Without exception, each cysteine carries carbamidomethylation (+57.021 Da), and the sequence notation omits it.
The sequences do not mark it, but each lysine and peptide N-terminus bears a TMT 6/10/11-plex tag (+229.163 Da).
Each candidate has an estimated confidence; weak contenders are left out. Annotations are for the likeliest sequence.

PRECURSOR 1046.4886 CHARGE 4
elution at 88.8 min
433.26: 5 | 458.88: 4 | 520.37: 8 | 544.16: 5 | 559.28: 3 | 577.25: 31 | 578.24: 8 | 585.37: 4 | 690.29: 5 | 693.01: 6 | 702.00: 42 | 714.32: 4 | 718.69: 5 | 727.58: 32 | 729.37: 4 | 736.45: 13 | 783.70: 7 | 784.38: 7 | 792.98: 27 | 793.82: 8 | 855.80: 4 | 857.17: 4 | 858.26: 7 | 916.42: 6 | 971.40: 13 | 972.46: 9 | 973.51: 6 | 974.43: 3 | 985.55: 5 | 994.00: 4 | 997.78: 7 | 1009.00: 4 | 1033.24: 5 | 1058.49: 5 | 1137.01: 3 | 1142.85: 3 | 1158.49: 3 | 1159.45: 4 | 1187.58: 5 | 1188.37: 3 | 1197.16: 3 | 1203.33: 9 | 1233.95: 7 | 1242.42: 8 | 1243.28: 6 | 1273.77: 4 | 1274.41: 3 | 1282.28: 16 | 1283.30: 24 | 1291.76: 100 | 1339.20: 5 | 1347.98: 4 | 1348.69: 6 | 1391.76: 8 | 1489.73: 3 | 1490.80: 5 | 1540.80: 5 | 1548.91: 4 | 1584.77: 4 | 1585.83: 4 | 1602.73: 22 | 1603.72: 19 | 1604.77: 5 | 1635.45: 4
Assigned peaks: 433.26 -> y2, 520.37 -> y3, 577.25 -> y4, 690.29 -> y5, 916.42 -> y7, 458.88 -> y7 2+, 985.55 -> y17 2+, 1242.42 -> y22 2+, 729.37 -> b4, 858.26 -> b5, 971.40 -> b6, 1058.49 -> b7, 1187.58 -> b8, 702.00 -> b10 2+, 1602.73 -> b12, 559.28 -> y4-H2O, 1282.28 -> y23-H2O 2+, 1584.77 -> b12-H2O, 578.24 -> y4 isotope, 972.46 -> b6 isotope, 1585.83 -> b12-H2O isotope, 1603.72 -> b12 isotope
Best match: IEEQELSENTSLPAEEANGSLS[Phospho]EEEANGPELGSGK, 0.50; else IEEQELSENTSLPAEEANGS[Phospho]LSEEEANGPELGSGK, 0.40
These differ only in where the modification sits.
Source protein: Telomerase Cajal body protein 1 (WRAP53, Q9BUR4)
Protein's organism: Homo sapiens
Measured neutral mass: 4181.925 Da

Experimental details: Source species: Homo sapiens. Nuclear/cytosolic fractionation; LysC/trypsin digestion, TMT labelling and pooling, Fe-NTA phosphopeptide enrichment, high-pH reversed-phase fractionation (6 fractions); nanoLC on Accucore150 C18, Orbitrap Fusion Lumos, SPS-MS3 TMT. Experimental condition: strain: HEK293T; material: cells; extract: phosphopeptide enrichment (Fe-NTA); fraction: 2. Protease for the digest: trypsin. Which instrument and fragmentation? Orbitrap Fusion Lumos and CID. Low-resolution MS/MS; allow 0.5 m/z on fragment masses.